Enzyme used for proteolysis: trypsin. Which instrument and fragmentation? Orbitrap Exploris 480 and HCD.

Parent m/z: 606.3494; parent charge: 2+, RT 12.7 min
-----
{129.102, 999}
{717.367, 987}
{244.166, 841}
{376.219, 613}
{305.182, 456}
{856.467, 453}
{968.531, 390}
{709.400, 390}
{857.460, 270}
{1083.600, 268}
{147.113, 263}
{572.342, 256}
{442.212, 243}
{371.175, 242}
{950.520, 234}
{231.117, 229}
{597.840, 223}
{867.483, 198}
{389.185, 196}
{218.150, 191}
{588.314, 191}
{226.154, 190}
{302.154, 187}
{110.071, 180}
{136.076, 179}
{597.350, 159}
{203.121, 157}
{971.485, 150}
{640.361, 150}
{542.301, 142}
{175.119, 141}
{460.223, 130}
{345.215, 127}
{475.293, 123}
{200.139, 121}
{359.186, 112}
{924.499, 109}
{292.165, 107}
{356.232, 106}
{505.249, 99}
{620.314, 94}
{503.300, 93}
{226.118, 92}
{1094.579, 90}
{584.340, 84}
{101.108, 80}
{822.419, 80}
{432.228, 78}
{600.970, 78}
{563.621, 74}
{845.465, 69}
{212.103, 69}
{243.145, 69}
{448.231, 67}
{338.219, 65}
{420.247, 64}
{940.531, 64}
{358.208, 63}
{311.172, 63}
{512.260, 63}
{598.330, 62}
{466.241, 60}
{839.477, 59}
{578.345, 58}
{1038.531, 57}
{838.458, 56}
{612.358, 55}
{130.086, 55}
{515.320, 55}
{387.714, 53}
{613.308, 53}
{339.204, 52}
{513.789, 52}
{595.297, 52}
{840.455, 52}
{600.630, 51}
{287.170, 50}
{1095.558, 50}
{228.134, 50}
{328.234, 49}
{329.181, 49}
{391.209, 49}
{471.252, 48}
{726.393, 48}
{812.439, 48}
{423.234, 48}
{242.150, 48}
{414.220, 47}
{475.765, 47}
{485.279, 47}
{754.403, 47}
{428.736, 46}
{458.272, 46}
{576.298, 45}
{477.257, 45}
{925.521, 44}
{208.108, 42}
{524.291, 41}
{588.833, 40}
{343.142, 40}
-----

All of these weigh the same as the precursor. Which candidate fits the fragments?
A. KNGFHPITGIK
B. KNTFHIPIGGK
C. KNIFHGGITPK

It is C, KNIFHGGITPK.

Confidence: 99%
Peaks accounted for:
* 101.108 = a1
* 110.071 = imm(H)
* 129.102 = y1-H2O
* 130.086 = y1-NH3
* 147.113 = y1
* 226.118 = b2-NH3
* 226.154 = y2-H2O
* 228.134 = int(GGI)
* 243.145 = b2
* 244.166 = y2
* 328.234 = a3
* 329.181 = int(GGIT)
* 338.219 = b3-H2O
* 339.204 = b3-NH3
* 345.215 = y3
* 356.232 = b3
* 428.736 = y8 2+
* 475.765 = b9-H2O 2+
* 485.279 = y9 2+
* 503.300 = b4
* 512.260 = int(NIFH)
* 515.320 = y5
* 524.291 = b10-H2O 2+
* 542.301 = y10 2+
* 572.342 = y6
* 597.350 = prec-H2O 2+
* 597.840 = prec-NH3 2+
* 612.358 = a5
* 640.361 = b5
* 709.400 = y7
* 754.403 = b7
* 838.458 = y8-H2O
* 856.467 = y8
* 867.483 = b8
* 940.531 = a9
* 950.520 = b9-H2O
* 968.531 = b9
* 1083.600 = y10